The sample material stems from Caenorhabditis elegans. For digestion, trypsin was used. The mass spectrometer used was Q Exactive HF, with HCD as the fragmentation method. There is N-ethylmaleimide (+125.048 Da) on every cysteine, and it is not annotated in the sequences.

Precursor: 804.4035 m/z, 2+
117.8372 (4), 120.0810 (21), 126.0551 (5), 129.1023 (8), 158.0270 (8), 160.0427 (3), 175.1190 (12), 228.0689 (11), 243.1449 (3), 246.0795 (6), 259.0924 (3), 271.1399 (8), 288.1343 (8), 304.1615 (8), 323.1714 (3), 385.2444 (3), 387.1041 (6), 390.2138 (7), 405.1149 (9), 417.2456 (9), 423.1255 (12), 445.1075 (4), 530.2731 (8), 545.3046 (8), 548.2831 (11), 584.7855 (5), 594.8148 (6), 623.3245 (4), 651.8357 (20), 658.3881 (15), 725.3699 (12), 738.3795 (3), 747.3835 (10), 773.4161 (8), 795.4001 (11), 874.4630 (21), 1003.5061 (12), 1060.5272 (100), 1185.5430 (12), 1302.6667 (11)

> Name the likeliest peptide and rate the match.
GTFK(+114.04)GETDLQLER - 99%

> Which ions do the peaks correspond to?
120.08 imm. F; 175.12 y1; 288.13 b3-18; 304.16 y2; 390.21 internal FK(+114.04); 417.25 y3; 530.27 b4-18; 545.30 y4; 548.28 b4; 651.84 y10^2+; 658.39 y5; 725.37 y11^2+; 773.42 y6; 795.40 precursor-18^2+; 874.46 y7; 1003.51 y8; 1060.53 y9; 1302.67 y10

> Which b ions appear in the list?
b4.

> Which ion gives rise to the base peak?
Ion y9 is the peak at m/z 1060.5272: the last 9 residues (GETDLQLER), charge 1+.